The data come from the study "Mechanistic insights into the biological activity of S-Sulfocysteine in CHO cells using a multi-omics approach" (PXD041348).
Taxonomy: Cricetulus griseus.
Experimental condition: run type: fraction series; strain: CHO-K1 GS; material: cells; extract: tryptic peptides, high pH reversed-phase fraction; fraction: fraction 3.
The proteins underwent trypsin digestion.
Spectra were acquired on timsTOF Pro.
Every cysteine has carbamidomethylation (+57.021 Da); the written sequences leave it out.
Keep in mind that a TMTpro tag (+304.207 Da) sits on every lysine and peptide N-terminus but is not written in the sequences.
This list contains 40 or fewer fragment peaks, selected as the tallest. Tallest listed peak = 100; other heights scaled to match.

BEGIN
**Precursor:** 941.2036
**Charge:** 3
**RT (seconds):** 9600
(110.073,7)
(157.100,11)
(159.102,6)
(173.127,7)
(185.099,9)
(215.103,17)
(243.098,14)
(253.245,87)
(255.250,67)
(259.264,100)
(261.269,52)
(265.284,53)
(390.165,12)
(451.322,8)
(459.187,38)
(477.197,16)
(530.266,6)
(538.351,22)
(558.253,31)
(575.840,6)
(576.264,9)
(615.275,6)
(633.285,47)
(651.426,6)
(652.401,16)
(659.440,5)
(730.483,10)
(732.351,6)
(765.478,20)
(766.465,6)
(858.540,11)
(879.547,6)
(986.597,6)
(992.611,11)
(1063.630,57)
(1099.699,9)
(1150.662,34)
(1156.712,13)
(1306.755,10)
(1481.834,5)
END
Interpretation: QLLAQQLGAESADSIGAVLNSK
Confidence: 99%
Mods: only the fixed ones | Elemental formula: C110[13C]14H211N29[15N]4O40 | Monoisotopic mass: 2820.5842 Da | Mass error: +1.7 ppm | Intensity explained: 15% | Bond coverage: 11 of 21 | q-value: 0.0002 | Source protein: N(6)-adenosine-methyltransferase non-catalytic subunit METTL14 (A0A8C2MK10)
Explained peaks:
mz,ion
451.322,y1+
538.351,y2+
652.401,y3+
765.478,y4+
992.611,y7+
659.440,b3+
730.483,b4+
858.540,b5+
986.597,b6+
1099.699,b7+
1156.712,b8+